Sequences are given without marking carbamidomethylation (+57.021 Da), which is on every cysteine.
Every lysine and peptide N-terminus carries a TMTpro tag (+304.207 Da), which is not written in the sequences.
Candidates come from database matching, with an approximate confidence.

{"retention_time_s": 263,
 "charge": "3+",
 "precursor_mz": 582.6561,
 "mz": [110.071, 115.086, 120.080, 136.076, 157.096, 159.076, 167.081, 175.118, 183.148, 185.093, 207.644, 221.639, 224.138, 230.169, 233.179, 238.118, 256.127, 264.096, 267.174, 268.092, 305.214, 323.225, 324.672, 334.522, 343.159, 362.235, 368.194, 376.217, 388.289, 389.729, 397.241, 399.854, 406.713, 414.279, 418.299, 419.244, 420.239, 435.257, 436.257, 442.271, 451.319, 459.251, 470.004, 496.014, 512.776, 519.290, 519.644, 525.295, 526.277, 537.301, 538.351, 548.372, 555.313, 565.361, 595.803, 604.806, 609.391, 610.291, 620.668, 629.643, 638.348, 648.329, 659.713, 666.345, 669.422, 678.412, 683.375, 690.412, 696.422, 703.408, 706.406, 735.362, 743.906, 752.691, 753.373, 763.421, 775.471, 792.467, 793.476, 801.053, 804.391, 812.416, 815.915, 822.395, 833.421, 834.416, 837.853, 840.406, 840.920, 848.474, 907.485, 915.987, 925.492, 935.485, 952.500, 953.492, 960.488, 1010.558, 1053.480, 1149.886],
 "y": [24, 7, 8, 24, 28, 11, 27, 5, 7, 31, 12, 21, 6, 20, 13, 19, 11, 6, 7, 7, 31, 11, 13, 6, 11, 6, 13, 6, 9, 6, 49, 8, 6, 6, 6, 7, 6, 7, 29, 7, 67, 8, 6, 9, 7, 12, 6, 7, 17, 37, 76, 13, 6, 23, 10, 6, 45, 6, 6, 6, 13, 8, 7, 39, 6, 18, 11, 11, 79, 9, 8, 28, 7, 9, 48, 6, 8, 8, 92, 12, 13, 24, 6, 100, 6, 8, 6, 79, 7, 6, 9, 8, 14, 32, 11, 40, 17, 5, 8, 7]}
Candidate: MTESSLPSASK 99%
PTMs: only the fixed ones
Theoretical neutral mass: 1744.9526 Da
Precursor error: -3.5 ppm
Matched intensity: 64%
Bond coverage: 10 of 10
Protein's organism: Homo sapiens
Precursor neutral mass: 1744.946 Da
Order taken from the database: none
Labelled peaks: y1+ +K (451.319); y2+ +S (538.351); y3+ +A (609.391); y4+ +S (696.422); y5+ +P (793.476); y5++ (397.241); b1+ +M (436.257); b2+ +T (537.301); b3+ +E (666.345); b4+ +S (753.373); b5+ +S (840.406); b6+ +L (953.492); y4-H2O+ (678.412); y5-H2O+ (775.471); b2-H2O+ (519.290); b3-H2O+ (648.329); b4-H2O+ (735.362); b5-H2O+ (822.395); b6-H2O+ (935.485); a3+ (638.348); a5+ (812.416); a6+ (925.492); PS-CO internal (157.096); SA internal (159.076); PS-H2O internal (167.081); PS internal (185.093); PSA-H2O internal (238.118); PSA internal (256.127); PSAS internal (343.159); tag ion (305.214)

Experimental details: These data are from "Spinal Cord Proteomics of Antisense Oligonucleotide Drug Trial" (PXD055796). Organism: Homo sapiens. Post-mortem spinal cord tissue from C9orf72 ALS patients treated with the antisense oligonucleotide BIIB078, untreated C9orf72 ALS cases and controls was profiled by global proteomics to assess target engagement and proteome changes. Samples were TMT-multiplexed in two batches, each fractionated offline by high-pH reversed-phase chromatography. Sample conditions: run type: fraction series; material: spinal cord tissue; extract: high-pH reversed-phase peptide fraction; fraction: 87. Digestion of the proteins employed trypsin. Acquisition: HCD on Orbitrap Astral.